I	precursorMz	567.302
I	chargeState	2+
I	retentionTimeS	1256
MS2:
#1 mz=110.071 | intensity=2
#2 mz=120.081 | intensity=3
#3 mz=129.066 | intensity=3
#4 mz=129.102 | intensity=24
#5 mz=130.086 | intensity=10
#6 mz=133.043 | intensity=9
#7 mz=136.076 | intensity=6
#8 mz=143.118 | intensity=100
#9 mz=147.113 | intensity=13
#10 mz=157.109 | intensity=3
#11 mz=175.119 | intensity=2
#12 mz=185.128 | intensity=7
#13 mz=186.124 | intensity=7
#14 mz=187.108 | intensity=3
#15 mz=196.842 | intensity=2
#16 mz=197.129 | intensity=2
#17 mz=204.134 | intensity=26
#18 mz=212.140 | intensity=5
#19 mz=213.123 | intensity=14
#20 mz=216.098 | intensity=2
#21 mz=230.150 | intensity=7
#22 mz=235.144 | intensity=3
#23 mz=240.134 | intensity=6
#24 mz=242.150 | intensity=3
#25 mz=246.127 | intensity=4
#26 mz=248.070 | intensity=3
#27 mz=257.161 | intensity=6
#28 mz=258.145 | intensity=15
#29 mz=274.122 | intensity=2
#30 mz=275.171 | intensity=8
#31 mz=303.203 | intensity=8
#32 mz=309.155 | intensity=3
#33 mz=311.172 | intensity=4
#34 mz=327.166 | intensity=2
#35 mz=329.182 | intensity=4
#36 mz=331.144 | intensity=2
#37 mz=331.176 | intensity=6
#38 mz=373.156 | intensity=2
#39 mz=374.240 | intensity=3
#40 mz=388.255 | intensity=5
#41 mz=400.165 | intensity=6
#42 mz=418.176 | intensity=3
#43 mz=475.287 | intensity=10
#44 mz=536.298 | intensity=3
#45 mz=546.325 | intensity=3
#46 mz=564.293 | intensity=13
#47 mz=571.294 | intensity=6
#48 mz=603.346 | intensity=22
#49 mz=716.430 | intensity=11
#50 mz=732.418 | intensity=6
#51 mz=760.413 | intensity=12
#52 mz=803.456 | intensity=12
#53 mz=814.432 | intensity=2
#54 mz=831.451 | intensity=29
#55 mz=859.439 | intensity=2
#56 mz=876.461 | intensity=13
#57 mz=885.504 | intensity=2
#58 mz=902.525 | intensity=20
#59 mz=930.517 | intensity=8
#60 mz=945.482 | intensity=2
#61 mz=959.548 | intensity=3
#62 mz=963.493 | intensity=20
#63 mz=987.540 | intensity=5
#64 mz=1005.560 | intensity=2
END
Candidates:
  (+57.02)-LSC(+57.02)LGASLQK - 80%
Precursor neutral mass: 1132.589 Da
Fragment assignments:
129.066  int. GA
129.102  y1-H2O
130.086  y1-NH3
133.043  imm. C(cam)
143.118  a1
147.113  y1
216.098  int. GAS
230.150  a2
240.134  b2-H2O
242.150  int. LQ
246.127  int. C(+57.02)L-CO
248.070  int. SC(+57.02)
257.161  y2-H2O
258.145  b2
274.122  int. C(+57.02)L
275.171  y2
311.172  int. SLQ-H2O
329.182  int. SLQ
331.144  int. C(+57.02)LG
388.255  y3
400.165  b3-H2O
418.176  b3
475.287  y4
546.325  y5
603.346  y6
716.430  y7
859.439  b8
876.461  y8
945.482  y9-H2O
963.493  y9

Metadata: Sampled organism(s): Homo sapiens. Sample conditions: material: sputum. Digest: trypsin. The mass spectrometer was Q Exactive HF.